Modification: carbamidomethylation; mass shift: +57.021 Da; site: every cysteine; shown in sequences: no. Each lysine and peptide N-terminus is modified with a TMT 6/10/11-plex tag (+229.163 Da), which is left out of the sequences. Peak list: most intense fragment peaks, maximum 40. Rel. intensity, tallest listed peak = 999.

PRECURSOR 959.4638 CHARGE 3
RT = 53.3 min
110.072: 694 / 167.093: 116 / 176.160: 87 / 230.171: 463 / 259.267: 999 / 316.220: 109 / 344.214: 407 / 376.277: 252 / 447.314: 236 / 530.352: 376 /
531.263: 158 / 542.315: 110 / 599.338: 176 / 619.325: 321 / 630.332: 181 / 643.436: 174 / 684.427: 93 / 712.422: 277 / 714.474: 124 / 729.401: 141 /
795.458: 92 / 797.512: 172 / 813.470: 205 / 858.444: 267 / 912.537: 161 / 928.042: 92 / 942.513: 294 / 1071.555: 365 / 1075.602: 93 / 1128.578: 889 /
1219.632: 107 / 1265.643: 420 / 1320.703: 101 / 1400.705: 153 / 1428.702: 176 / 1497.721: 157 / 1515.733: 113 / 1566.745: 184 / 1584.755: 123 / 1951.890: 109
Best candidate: NPTGLTEEGHYSSAYDM[+15.9949]AIM[+15.9949]AK
Confidence: 99%
Mods: oxidation on M17 and oxidation on M20
Calculated mass: 2875.3774 Da
Mass error: -2.7 ppm
Bond coverage: 14 of 21
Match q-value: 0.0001
Source protein: D-alanyl-D-alanine carboxypeptidase DacF (dacF, P38422)
Protein positions: 163-184
Interpreted peaks:
110.07 immonium H
230.17 intact tag
316.22 a1
344.21 b1
376.28 y1
447.31 y2
530.35 y3-64
542.32 b3
599.34 b4
643.44 y4-64
684.43 a5
712.42 b5
714.47 y5-64
795.46 b6-18
813.47 b6
942.51 b7
1071.56 b8
1128.58 b9
1265.64 b10
1400.71 a11
1428.70 b11
1497.72 b12-18
1515.73 b12
1584.76 b13-18
1951.89 b16

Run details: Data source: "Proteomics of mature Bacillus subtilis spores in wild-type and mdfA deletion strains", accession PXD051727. Organism of origin: Bacillus subtilis PY79. The sample: strain: PY79; material: mature spores; extract: high pH reversed-phase peptide fraction; fraction: 4. Proteolysis: trypsin. The mass spectrometer was Orbitrap Fusion.